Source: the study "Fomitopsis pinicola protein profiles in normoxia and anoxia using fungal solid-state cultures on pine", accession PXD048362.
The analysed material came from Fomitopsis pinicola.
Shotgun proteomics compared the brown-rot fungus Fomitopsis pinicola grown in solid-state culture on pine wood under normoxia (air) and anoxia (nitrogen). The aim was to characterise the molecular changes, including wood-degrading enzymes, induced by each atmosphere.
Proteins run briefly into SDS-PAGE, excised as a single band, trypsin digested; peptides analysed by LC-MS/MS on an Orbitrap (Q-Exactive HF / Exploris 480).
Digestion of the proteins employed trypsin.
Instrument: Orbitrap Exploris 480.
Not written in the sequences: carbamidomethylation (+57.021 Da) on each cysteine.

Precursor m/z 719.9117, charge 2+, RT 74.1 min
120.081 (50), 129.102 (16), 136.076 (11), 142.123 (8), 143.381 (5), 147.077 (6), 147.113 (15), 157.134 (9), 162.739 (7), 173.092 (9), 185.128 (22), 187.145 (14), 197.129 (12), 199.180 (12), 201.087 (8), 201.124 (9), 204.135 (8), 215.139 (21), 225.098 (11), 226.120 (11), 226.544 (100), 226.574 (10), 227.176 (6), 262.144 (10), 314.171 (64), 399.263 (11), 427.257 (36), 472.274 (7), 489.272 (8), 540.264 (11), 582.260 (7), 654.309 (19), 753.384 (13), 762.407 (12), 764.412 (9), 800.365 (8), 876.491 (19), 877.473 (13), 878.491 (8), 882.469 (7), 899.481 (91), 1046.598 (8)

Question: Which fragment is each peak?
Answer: {"147.113": "y1+", "489.272": "y4+", "899.481": "y8+", "185.128": "b2+", "314.171": "b3+", "427.257": "b4+", "129.102": "y1-H2O+", "882.469": "y8-NH3+", "157.134": "a2+", "399.263": "a4+", "540.264": "internal PAELE", "654.309": "internal PAELEN"}

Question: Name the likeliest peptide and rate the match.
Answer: IAELIPAELENVK
ID confidence: 0.99

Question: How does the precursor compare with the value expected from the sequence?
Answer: Against the calculated m/z of 719.9112, the error is +0.7 ppm.

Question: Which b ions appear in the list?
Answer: b2, b3 and b4.

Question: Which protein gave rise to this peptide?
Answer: Citrate synthase (FOMPIDRAFT_1026469, S8DQV0, Fomitopsis schrenkii), residues 36 to 48.

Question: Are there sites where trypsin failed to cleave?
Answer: No missed cleavages.